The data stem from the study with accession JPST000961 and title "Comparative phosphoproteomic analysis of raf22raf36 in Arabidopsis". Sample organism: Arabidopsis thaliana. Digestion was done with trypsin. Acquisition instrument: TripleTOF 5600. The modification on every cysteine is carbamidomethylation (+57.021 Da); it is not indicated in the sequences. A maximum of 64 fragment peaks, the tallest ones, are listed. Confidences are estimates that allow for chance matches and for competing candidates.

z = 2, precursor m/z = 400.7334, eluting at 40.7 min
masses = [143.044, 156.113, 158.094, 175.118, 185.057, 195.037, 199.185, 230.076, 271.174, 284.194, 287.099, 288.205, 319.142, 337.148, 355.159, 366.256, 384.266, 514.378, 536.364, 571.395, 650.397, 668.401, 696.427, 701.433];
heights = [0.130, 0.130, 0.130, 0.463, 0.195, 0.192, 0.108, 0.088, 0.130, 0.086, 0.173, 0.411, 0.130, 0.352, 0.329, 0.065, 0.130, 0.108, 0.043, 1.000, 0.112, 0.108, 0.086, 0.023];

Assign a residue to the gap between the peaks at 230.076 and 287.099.
It works out to 57.023, which fits glycine (G) (residue mass 57.021).

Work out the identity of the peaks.
175.12 is y1 +R, 288.21 is y2 +L, 514.38 is y4 +IL, 571.40 is y5 +G, 230.08 is b2 +ND, 287.10 is b3 +G, 158.09 is y1-NH3, 271.17 is y2-NH3, 384.27 is y3-NH3, 668.40 is y6-H2O

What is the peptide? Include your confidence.
- NDGILLR (0.90)